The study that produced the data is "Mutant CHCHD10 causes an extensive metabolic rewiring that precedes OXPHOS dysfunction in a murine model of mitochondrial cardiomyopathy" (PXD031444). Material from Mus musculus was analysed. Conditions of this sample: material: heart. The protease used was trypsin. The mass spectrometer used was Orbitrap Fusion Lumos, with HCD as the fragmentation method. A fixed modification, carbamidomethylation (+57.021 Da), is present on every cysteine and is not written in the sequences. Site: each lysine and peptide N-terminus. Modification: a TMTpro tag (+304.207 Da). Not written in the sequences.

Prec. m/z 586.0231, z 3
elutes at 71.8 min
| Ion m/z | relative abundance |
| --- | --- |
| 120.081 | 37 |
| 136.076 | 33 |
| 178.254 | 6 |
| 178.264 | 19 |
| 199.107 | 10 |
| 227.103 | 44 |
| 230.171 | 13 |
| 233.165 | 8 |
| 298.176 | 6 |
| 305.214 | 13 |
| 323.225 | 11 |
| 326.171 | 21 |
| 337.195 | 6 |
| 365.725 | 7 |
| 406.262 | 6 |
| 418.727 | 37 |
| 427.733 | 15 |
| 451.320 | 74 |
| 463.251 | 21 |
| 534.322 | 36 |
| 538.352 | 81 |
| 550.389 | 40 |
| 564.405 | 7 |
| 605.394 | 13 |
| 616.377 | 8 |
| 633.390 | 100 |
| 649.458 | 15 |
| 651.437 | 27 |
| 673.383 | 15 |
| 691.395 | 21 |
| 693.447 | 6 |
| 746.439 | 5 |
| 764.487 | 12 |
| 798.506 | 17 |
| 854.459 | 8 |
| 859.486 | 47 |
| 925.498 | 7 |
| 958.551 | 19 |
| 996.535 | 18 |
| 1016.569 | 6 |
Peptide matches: {"TQVPEVFLSK": 0.99}
Elemental formula: C69[13C]14H136N14[15N]4O22 | Monoisotopic mass: 1755.0428 Da | Explained intensity: 61% | Bonds covered: 8 of 9 | Organism: Mus musculus | Precursor neutral mass: 1755.047 Da | Residues the ladder does not order: P4-E5
What each peak is:
y1 451.320
y2 538.352
y3 651.437
y4 798.506
b1 406.262
b2 534.322
b3 633.390
b5 859.486
b6 958.551
a3 605.394
int PE-CO 199.107
int PE 227.103
int VPE 326.171
F immonium 120.081
cleaved tag 305.214